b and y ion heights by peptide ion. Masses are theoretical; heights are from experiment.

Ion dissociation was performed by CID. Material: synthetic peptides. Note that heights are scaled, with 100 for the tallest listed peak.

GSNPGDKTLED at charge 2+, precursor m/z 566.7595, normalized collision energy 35
[
mz=259.104 height=5 id=b3
mz=263.087 height=11 id=y2
mz=303.161 height=2 id=y5++
mz=328.654 height=2 id=b7++
mz=356.156 height=4 id=b4
mz=376.171 height=4 id=y3
mz=379.177 height=2 id=b8++
mz=413.178 height=1 id=b5
mz=435.719 height=4 id=b9++
mz=437.711 height=22 id=y8++
mz=477.219 height=12 id=y4
mz=494.733 height=54 id=y9++
mz=500.241 height=100 id=b10++
mz=528.205 height=11 id=b6
mz=538.249 height=4 id=y10++
mz=605.314 height=6 id=y5
mz=656.300 height=4 id=b7
mz=720.341 height=4 id=y6
mz=757.348 height=3 id=b8
mz=777.362 height=5 id=y7
mz=870.432 height=51 id=b9
mz=874.415 height=59 id=y8
mz=999.474 height=5 id=b10
]

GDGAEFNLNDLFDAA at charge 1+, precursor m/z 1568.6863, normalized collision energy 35
[
mz=577.225 height=3 id=b6
mz=691.268 height=5 id=b7
mz=765.341 height=4 id=y7
mz=804.352 height=12 id=b8
mz=878.425 height=5 id=y8
mz=918.395 height=9 id=b9
mz=992.468 height=9 id=y9
mz=1033.422 height=36 id=b10
mz=1139.537 height=9 id=y10
mz=1146.506 height=32 id=b11
mz=1268.579 height=6 id=y11
mz=1293.575 height=37 id=b12
mz=1339.616 height=3 id=y12
mz=1396.638 height=20 id=y13
mz=1408.602 height=100 id=b13
mz=1479.639 height=78 id=b14
mz=1511.665 height=4 id=y14
]

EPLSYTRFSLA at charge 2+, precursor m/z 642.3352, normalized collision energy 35
[
mz=203.139 height=11 id=y2
mz=227.103 height=2 id=b2
mz=290.171 height=6 id=y3
mz=340.187 height=2 id=b3
mz=424.219 height=2 id=b7++
mz=427.219 height=2 id=b4
mz=437.239 height=20 id=y4
mz=472.745 height=3 id=y8++
mz=529.287 height=29 id=y9++
mz=541.269 height=9 id=b9++
mz=577.814 height=14 id=y10++
mz=590.282 height=6 id=b5
mz=593.341 height=33 id=y5
mz=597.811 height=62 id=b10++
mz=691.330 height=2 id=b6
mz=694.388 height=100 id=y6
mz=847.431 height=6 id=b7
mz=857.452 height=44 id=y7
mz=944.484 height=38 id=y8
mz=994.499 height=5 id=b8
mz=1057.568 height=6 id=y9
mz=1081.531 height=9 id=b9
]

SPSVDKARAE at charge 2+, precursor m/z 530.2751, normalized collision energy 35
[
mz=185.092 height=20 id=b2
mz=219.098 height=2 id=y2
mz=272.124 height=13 id=b3
mz=343.179 height=6 id=b7++
mz=345.182 height=9 id=y6++
mz=371.193 height=15 id=b4
mz=375.199 height=14 id=y3
mz=394.717 height=13 id=y7++
mz=421.230 height=35 id=b8++
mz=438.233 height=100 id=y8++
mz=446.236 height=41 id=y4
mz=456.749 height=12 id=b9++
mz=486.219 height=91 id=b5
mz=574.331 height=80 id=y5
mz=614.314 height=4 id=b6
mz=685.352 height=11 id=b7
mz=689.358 height=86 id=y6
mz=788.426 height=51 id=y7
mz=841.453 height=2 id=b8
mz=875.458 height=56 id=y8
mz=912.490 height=3 id=b9
]

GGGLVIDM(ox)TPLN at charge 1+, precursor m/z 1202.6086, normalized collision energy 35
[
mz=343.198 height=3 id=y3
mz=444.245 height=3 id=y4
mz=497.308 height=4 id=b6
mz=591.281 height=10 id=y5
mz=612.335 height=7 id=b7
mz=706.308 height=15 id=y6
mz=759.371 height=14 id=b8
mz=819.392 height=26 id=y7
mz=860.418 height=100 id=b9
mz=918.460 height=14 id=y8
mz=957.471 height=8 id=b10
mz=1031.544 height=3 id=y9
mz=1070.555 height=92 id=b11
mz=1088.566 height=11 id=y10
mz=1145.587 height=3 id=y11
]

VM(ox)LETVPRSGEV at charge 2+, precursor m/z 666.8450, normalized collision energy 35
[
mz=247.129 height=12 id=y2
mz=360.195 height=7 id=b3
mz=391.182 height=1 id=y4
mz=471.758 height=1 id=b8++
mz=487.251 height=1 id=y9++
mz=489.238 height=13 id=b4
mz=543.784 height=6 id=b10++
mz=547.283 height=4 id=y5
mz=590.285 height=9 id=b5
mz=608.306 height=42 id=b11++
mz=617.311 height=12 id=y11++
mz=644.336 height=100 id=y6
mz=689.354 height=30 id=b6
mz=743.405 height=15 id=y7
mz=786.407 height=2 id=b7
mz=844.452 height=28 id=y8
mz=942.508 height=3 id=b8
mz=973.495 height=19 id=y9
mz=1029.540 height=2 id=b9
mz=1086.579 height=41 id=y10
]

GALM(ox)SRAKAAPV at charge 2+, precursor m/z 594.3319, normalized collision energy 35
[
mz=215.139 height=47 id=y2
mz=242.150 height=2 id=b3
mz=286.176 height=8 id=y3
mz=352.181 height=1 id=b7++
mz=357.213 height=2 id=y4
mz=416.229 height=2 id=b8++
mz=451.747 height=8 id=b9++
mz=473.761 height=7 id=y9++
mz=485.308 height=2 id=y5
mz=487.266 height=29 id=b10++
mz=530.303 height=6 id=y10++
mz=535.792 height=13 id=b11++
mz=556.345 height=2 id=y6
mz=565.821 height=4 id=y11++
mz=632.318 height=3 id=b6
mz=703.356 height=4 id=b7
mz=712.446 height=1 id=y7
mz=799.478 height=4 id=y8
mz=831.451 height=17 id=b8
mz=902.488 height=22 id=b9
mz=946.514 height=4 id=y9
mz=973.525 height=100 id=b10
]

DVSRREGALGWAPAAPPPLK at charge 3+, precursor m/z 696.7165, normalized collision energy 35
[
mz=357.250 height=5 id=y3
mz=395.745 height=2 id=y8++
mz=436.223 height=3 id=b8++
mz=454.302 height=15 id=y4
mz=492.765 height=2 id=b9++
mz=521.275 height=2 id=b10++
mz=551.355 height=38 id=y5
mz=552.814 height=11 id=y11++
mz=614.337 height=6 id=b5
mz=622.392 height=3 id=y6
mz=649.834 height=17 id=b12++
mz=733.879 height=35 id=b14++
mz=769.397 height=100 id=b15++
mz=790.482 height=10 id=y8
mz=815.957 height=1 id=y16++
mz=817.924 height=22 id=b16++
mz=861.519 height=3 id=y9
mz=866.450 height=9 id=b17++
mz=871.438 height=1 id=b8
mz=914.976 height=3 id=b18++
mz=971.518 height=48 id=b19++
]